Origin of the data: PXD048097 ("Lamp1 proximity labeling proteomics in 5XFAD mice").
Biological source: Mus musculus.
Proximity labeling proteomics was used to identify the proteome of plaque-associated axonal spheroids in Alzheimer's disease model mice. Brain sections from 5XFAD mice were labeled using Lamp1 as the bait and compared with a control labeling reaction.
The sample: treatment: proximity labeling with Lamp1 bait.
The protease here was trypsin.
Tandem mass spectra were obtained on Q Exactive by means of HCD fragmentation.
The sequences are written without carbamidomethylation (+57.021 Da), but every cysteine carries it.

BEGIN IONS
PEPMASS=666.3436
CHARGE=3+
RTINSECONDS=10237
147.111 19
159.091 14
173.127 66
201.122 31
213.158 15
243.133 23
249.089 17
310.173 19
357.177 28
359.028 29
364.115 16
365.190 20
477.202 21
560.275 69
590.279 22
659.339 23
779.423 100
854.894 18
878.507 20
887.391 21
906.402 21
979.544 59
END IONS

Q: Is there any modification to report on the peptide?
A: Yes. On the peptide: oxidation on M1.

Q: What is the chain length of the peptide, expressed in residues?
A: Number of residues: 17.

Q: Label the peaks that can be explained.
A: [(147.111, "y1"), (310.173, "y2"), (779.423, "y6"), (878.507, "y7"), (979.544, "y8"), (249.089, "b2"), (364.115, "b3"), (477.202, "b4"), (590.279, "b5"), (887.391, "b8-H2O"), (173.127, "TV-CO internal"), (201.122, "TV internal"), (213.158, "VI internal"), (243.133, "LE internal"), (357.177, "IEN internal")]

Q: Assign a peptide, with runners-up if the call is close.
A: M[+15.9949]TDLLEEGITVIENIYK (99%)

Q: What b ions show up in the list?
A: b2, b3, b4 and b5.